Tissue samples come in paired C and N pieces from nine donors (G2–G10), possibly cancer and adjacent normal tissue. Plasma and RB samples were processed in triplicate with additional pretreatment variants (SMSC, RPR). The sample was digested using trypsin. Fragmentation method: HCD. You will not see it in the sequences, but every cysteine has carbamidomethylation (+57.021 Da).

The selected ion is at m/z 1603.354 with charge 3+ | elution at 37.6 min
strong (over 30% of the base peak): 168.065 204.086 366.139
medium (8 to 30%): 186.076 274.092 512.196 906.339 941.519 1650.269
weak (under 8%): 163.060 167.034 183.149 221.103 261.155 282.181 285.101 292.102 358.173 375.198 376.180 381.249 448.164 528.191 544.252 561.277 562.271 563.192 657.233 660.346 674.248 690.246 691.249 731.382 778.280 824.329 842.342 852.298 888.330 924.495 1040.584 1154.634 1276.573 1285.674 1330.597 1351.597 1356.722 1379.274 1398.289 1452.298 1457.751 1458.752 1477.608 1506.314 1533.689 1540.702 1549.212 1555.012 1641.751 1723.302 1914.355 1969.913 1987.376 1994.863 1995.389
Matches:
- M[Oxidation]HYDQSQPPYYNVTAMNVPIAVWNGGK carrying about 1712 Da of N-glycan of unsettled composition, good
Observed mass: 4807.040 Da
Identified fragments:
* 261.155 = y3 +GGK
* 375.198 = y4 +N
* 561.277 = y5 +W
* 660.346 = y6 +V
* 731.382 = y7 +A
* 941.519 = y9 +PI
* 1040.584 = y10 +V
* 1154.634 = y11 +N
* 1285.674 = y12 +M
* 1457.751 = y14 +TA
* 285.101 = b2 +M[Oxidation]H
* 448.164 = b3 +Y
* 563.192 = b4 +D
* 691.249 = b5 +Q
* 778.280 = b6 +S
* 906.339 = b7 +Q
* 358.173 = y4-NH3
* 544.252 = y5-NH3
* 924.495 = y9-NH3
* 221.103 = b2-CH4SO
* 842.342 = b7-CH4SO
* 888.330 = b7-H2O
* 168.065 = ox HexNAc-2H2O
* 186.076 = ox HexNAc-H2O
* 204.086 = ox HexNAc
* 366.139 = ox HexHexNAc
* 512.196 = ox HexHexNAcFuc
* 528.191 = ox Hex2HexNAc
* 1650.269 = Y1++
* 1723.302 = Y1+Fuc++
* 1994.863 = Y5++
* 282.181 = int. PIA
* 381.249 = int. VPIA
* 1458.752 = y14 iso1